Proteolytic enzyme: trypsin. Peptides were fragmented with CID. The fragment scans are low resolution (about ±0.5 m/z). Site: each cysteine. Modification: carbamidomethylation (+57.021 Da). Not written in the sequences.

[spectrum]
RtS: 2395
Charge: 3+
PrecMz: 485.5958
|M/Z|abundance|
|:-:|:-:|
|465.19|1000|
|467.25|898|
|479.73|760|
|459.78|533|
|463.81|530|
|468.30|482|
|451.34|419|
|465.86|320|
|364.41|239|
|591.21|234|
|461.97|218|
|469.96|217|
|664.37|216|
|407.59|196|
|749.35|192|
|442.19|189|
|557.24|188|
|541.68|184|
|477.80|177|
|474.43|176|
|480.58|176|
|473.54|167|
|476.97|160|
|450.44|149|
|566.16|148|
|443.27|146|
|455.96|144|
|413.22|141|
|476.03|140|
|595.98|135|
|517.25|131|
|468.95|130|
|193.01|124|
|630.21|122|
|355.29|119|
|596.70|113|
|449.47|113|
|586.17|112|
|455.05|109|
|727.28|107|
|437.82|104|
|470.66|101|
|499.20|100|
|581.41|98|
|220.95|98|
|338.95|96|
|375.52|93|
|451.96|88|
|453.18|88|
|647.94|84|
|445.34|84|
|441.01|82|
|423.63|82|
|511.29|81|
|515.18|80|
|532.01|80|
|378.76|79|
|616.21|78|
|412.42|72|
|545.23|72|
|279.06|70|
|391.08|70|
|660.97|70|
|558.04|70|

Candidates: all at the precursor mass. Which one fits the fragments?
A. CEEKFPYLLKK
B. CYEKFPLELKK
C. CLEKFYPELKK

Answer: B
b and y ions matched: 5 for A, 12 for B and 4 for C.

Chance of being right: 98%
Matched peaks: 364.41 is y6++; 413.22 is b6++; 437.82 is y7++; 453.18 is b3; 469.96 is b7++; 479.73 is prec-H2O+++; 517.25 is y4; 647.94 is y10++